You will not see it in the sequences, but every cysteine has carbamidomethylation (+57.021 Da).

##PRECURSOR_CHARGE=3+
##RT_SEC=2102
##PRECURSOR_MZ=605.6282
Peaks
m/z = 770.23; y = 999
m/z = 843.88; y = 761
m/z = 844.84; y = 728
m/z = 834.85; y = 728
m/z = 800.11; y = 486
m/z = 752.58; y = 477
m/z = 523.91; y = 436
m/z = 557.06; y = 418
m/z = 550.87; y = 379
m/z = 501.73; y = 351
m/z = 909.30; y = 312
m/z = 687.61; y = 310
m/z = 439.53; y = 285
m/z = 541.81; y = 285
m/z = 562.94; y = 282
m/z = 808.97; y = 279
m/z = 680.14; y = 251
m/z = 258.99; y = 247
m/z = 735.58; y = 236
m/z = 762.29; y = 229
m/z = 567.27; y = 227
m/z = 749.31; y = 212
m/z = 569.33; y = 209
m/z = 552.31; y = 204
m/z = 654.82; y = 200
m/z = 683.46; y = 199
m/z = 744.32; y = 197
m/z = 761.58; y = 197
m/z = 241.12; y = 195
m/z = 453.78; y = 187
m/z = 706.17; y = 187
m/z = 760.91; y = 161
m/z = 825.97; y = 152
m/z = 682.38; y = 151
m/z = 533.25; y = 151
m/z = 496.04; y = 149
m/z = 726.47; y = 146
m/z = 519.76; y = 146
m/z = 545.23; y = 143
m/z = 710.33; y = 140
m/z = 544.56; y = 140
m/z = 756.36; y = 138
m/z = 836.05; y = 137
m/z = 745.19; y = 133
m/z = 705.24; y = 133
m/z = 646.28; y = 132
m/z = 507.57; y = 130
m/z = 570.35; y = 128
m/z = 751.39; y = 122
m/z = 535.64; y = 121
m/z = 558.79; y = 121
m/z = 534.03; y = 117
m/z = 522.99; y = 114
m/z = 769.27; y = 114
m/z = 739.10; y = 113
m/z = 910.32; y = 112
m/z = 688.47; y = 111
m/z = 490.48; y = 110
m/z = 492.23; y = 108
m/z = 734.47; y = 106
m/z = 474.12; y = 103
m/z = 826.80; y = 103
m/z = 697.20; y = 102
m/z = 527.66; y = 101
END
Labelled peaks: {"749.31": "y6+", "909.30": "y7+ +C", "523.91": "y8++ +H", "567.27": "y9++ +S", "744.32": "y12++ +QIL", "843.88": "y14++ +AQ", "569.33": "b5+", "682.38": "b6+ +L", "453.78": "b8++ +SH", "654.82": "b11++ +CNK", "770.23": "b13++ +TE", "834.85": "b14++ +E", "552.31": "b5-NH3+", "910.32": "y7+ isotope"}
Call: KAQQILSHCNKTEEE (0.99)
Mods: only the fixed ones
Chemical formula: C74H123N23O28S
Precursor error: -0.1 ppm
Intensity explained: 33%
Organism: Schizosaccharomyces pombe
Order not shown by the fragments: A2-Q3, Q4-I5, N10-K11, T12-E13

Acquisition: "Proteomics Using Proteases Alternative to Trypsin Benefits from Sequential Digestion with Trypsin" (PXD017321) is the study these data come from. Organism(s): Schizosaccharomyces pombe OY26. Conditions of this sample: strain: oy26; material: whole cell lysate; extract: in-gel digest with GluC. Cleavage enzyme: Glu-C. The measurements used LTQ Orbitrap Elite as the mass spectrometer and CID for fragmentation. Fragment tolerance: 0.5 m/z.